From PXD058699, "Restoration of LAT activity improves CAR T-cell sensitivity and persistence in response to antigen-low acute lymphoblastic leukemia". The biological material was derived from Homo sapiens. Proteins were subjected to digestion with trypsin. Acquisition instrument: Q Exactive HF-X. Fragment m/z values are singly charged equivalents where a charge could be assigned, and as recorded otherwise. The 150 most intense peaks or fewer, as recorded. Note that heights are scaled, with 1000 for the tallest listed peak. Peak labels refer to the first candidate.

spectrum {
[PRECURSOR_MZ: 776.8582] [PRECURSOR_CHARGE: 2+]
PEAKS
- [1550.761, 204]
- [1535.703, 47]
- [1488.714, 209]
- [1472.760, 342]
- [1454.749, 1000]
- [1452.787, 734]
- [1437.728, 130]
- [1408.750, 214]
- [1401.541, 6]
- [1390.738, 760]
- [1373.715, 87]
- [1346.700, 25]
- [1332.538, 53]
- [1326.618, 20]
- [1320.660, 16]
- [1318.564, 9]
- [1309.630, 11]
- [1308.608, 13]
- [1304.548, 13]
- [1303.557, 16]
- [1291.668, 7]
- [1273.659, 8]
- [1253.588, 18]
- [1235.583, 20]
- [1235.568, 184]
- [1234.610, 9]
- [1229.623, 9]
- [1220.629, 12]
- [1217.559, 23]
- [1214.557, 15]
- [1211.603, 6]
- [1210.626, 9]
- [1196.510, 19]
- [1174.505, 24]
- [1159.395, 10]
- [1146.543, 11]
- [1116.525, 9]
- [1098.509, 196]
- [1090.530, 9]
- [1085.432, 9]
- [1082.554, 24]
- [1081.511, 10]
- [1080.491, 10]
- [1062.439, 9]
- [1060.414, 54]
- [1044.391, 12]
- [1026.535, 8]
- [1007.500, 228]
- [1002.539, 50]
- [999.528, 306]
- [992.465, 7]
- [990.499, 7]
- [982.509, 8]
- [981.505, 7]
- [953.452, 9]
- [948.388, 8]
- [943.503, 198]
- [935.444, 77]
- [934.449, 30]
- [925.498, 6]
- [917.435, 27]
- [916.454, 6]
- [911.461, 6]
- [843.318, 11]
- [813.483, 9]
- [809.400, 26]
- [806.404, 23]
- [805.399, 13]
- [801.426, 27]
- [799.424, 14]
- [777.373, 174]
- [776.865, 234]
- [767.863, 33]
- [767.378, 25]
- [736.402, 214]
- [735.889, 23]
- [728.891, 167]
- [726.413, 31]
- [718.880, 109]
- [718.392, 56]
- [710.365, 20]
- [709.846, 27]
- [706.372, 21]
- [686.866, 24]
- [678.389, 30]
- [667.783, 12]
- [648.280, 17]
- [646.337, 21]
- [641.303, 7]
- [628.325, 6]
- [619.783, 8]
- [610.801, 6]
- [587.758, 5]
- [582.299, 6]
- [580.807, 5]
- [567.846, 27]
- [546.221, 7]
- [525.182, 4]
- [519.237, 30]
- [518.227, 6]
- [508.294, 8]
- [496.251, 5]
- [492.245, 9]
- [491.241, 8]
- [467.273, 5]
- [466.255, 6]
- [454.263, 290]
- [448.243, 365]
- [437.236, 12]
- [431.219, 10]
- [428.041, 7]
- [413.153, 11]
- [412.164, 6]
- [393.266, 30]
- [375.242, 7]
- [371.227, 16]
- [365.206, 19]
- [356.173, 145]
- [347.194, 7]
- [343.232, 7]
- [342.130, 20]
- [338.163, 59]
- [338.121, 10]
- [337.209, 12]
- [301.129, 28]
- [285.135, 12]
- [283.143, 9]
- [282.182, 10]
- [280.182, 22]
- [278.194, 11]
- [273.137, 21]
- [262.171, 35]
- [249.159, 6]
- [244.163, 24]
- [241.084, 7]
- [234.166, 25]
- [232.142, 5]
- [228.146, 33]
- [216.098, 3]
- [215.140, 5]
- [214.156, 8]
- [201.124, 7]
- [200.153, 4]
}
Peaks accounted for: y2 +GR = 232.142 | y7 = 809.400 | y9 +PT = 1007.500 | b2 +RA = 228.146 | b3 +H = 365.206 | b4 +T(+79.97) = 546.221 | y9-CH4SO = 943.503 | y10-H3PO4 = 1090.530 | b3-H2O = 347.194 | b4-H3PO4 = 448.243 | b6-H3PO4 = 646.337 | b11-H2O = 1303.557 | a2 = 200.153 | a3 = 337.209 | a4 = 518.227 | precursor-H2O^2 = 767.863
Top candidate: RAHT(+79.97)PTPGIYM(+15.99)GR (tentative)